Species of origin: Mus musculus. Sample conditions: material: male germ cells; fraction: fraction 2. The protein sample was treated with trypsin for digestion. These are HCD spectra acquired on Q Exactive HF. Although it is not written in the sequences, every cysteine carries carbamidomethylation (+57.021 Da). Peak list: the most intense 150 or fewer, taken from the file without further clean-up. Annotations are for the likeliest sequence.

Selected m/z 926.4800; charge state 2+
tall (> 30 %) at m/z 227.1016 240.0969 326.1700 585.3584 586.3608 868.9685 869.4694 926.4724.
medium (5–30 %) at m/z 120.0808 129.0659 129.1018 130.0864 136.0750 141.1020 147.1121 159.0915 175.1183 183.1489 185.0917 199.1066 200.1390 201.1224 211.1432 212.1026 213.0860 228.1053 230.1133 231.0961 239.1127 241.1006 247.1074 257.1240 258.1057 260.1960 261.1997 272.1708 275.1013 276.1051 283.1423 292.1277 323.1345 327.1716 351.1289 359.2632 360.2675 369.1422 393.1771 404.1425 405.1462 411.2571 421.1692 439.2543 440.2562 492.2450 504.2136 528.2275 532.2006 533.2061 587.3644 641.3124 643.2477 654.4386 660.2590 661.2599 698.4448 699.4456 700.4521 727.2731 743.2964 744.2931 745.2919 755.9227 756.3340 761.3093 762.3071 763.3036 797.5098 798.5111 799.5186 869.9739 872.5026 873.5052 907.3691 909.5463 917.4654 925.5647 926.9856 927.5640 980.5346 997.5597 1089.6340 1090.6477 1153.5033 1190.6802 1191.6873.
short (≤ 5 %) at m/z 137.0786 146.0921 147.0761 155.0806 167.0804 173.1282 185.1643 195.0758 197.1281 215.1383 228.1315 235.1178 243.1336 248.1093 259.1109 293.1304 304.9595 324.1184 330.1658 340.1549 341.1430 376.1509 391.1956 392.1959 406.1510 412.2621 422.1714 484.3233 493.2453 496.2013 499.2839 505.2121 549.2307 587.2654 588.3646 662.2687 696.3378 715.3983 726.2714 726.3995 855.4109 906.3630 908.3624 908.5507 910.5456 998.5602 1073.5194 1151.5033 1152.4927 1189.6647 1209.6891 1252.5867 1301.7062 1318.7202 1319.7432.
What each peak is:
m/z 175.1183: y_1
m/z 272.1708: y_2
m/z 654.4386: y_5
m/z 997.5597: y_8
m/z 499.2839: y_8(2+)
m/z 755.9227: y_13(2+)
m/z 868.9685: y_15(2+)
m/z 213.0860: b_2
m/z 643.2477: b_6
m/z 756.3340: b_7
m/z 855.4109: b_8
m/z 980.5346: y_8-NH3
m/z 195.0758: b_2-H2O
m/z 324.1184: b_3-H2O
m/z 496.2013: b_5-H2O
m/z 185.0917: a_2
m/z 869.4694: y_15(2+) M+1
m/z 869.9739: y_15(2+) M+2
m/z 998.5602: y_8 M+1
Ranking:
1) DPETAELVPMDLIRPR [99%]
Elemental formula: C80H134N22O26S | Mass error: -5.7 ppm | Intensity explained: 15% | Bond coverage: 9 of 15 | Source protein: Centromere protein C (Cenpc, P49452) | Residues: 792-807 | Precursor neutral mass: 1850.945 Da